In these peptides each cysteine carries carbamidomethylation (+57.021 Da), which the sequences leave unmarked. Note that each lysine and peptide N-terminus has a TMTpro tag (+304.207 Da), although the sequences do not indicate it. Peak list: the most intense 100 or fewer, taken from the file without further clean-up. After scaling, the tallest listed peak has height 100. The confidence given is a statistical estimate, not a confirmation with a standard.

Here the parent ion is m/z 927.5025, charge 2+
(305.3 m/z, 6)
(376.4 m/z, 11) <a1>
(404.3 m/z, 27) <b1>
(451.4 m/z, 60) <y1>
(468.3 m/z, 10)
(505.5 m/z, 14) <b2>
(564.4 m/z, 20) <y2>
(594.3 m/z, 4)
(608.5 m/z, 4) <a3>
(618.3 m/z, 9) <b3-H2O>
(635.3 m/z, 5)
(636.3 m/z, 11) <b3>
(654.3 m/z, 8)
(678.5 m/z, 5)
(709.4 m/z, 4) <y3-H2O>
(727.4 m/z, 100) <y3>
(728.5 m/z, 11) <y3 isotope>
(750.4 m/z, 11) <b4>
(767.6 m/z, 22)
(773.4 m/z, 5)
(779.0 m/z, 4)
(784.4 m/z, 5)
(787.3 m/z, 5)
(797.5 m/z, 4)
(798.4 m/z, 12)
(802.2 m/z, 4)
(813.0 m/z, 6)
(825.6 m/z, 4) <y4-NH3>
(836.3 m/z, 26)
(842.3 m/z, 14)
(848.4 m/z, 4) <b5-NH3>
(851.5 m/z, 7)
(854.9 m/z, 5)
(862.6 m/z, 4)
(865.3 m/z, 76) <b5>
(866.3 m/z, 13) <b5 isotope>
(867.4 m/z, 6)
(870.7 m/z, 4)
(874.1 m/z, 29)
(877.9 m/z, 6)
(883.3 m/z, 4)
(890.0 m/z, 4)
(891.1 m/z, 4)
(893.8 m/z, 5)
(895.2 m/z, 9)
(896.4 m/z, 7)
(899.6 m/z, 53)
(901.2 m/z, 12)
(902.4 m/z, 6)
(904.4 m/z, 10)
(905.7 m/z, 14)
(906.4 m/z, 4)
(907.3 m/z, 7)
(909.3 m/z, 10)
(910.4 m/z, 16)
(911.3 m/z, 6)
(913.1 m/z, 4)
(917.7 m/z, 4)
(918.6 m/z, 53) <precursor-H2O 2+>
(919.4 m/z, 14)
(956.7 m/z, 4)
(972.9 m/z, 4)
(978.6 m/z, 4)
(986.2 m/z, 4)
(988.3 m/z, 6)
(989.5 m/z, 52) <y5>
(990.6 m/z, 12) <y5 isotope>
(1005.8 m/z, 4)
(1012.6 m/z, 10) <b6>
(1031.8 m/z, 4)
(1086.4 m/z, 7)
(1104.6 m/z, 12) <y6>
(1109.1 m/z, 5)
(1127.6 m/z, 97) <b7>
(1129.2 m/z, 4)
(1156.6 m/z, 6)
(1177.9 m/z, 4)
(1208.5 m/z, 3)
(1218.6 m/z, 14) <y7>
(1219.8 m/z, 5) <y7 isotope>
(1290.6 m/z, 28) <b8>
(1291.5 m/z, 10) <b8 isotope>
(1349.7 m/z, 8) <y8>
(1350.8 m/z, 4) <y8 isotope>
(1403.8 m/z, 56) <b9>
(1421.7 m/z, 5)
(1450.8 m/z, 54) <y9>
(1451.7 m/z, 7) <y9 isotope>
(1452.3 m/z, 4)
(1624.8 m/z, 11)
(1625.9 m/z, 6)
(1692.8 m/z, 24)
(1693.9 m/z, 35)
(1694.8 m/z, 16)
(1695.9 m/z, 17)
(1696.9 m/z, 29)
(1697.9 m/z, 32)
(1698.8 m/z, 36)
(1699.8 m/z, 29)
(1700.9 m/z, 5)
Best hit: VTMNDFDYLK (confidence 0.99)
Bonds covered: 9 of 9
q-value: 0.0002

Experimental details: Taxonomy: Homo sapiens. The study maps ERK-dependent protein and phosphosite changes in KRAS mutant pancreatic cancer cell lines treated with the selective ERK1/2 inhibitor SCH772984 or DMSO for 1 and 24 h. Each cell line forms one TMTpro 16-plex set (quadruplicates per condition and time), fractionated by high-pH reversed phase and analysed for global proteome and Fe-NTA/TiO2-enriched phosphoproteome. The sample: material: cultured cells; health: pancreatic ductal adenocarcinoma (KRAS mutant); extract: total peptides (global proteome); multiplexed conditions: SCH772984 1 uM vs vehicle (DMSO), 1 h and 24 h; fraction: 8. The proteins were cleaved with trypsin. Fragmentation: CID; instrument: Orbitrap Fusion Lumos. The fragment scans are low resolution (about ±0.5 m/z).